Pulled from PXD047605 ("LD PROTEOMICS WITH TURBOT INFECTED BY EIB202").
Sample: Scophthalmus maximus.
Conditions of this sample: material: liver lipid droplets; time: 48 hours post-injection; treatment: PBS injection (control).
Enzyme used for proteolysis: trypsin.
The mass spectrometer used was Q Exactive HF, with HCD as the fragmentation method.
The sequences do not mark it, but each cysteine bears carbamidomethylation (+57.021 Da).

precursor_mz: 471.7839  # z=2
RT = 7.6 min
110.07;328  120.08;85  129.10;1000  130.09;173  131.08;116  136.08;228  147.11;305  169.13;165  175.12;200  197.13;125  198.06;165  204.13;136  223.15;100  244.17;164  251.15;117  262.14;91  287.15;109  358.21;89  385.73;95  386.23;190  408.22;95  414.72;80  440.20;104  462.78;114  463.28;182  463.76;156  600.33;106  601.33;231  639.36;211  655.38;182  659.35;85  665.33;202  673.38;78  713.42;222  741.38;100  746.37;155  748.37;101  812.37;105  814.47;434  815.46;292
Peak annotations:
129.10  y1-H2O
130.09  y1-NH3
147.11  y1
244.17  y2
358.21  y3
462.78  precursor-H2O(2+)
463.28  precursor-NH3(2+)
600.33  y5
713.42  y6
814.47  y7
Sequence: KTLEINPK (0.99)
PTMs: none; Elemental formula: C42H75N11O13; Calculated mass: 941.5546 Da; Intensity explained: 39%; Observed mass: 941.553 Da